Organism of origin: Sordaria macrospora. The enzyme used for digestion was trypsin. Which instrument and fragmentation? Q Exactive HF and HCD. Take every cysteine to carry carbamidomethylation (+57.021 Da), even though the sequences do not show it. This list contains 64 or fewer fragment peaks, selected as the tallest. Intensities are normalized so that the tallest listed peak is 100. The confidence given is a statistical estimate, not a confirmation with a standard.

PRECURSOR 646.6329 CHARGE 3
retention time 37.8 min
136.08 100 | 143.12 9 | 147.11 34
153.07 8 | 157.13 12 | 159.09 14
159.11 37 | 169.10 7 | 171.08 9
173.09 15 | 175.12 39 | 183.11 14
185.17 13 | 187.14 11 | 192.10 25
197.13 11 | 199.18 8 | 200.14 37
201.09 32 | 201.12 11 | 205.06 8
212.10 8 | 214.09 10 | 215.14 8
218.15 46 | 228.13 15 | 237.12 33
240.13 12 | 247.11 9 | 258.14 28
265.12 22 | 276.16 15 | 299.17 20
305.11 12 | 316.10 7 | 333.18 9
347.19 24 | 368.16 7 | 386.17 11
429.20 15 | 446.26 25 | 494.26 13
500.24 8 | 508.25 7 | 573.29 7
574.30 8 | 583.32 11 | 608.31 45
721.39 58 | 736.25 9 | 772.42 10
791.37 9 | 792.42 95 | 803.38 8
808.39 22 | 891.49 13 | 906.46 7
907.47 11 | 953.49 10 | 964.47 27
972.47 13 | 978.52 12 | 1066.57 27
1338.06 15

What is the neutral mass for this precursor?
Neutral mass: 1936.877 Da; formula: (m/z − 1.00728) × 3.

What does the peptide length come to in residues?
18 residues long.

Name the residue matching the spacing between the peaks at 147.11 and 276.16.
For a gap of 129.05, the match is glutamate (E), with residue mass 129.04.

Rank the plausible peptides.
{"YTEGM(ox)SSSTSVAINFAEK": "99%"}

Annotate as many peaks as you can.
imm. Y (136.08); y1 (147.11); int(AE-CO) (173.09); int(IN-CO) (200.14); int(AE) (201.09); int(GM(ox)) (205.06); int(IN) (228.13); a2 (237.12); b2-H2O (247.11); y2-H2O (258.14); b2 (265.12); y2 (276.16); int(AIN) (299.17); y3 (347.19); y8²⁺ (446.26); y4 (494.26); y5 (608.31); y6 (721.39); y7 (792.42); y8 (891.49); y9 (978.52)

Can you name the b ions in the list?
b2.

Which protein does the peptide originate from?
Phosphoenolpyruvate carboxykinase (ATP) (SMACR_00695, A0A8S8ZZC0), residues 218 to 235.

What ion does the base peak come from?
The ion at m/z 136.08 is imm. Y, corresponding to the immonium ion of tyrosine.

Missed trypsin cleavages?
No site was missed.